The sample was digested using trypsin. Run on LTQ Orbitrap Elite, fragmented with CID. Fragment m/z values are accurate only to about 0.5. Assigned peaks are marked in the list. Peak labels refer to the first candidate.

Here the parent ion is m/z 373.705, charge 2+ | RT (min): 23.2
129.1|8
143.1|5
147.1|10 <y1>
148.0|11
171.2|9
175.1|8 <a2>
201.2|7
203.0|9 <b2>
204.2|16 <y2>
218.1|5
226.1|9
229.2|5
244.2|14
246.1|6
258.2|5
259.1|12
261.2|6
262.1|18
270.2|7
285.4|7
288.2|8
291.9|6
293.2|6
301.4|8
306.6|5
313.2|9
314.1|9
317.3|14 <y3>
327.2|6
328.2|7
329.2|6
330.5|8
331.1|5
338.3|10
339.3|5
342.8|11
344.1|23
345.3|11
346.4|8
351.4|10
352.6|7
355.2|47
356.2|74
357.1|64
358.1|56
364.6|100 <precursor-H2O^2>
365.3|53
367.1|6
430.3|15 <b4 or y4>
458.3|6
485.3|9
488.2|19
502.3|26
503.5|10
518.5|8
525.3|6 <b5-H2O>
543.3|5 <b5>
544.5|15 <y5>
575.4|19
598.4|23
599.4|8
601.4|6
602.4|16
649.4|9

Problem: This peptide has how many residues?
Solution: Its length is 7 residues.

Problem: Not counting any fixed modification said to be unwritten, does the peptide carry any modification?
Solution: No modification to report.

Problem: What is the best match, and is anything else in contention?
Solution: DSNIIGK
Match confidence: 0.85
Also possible: SGNILDK [0.05]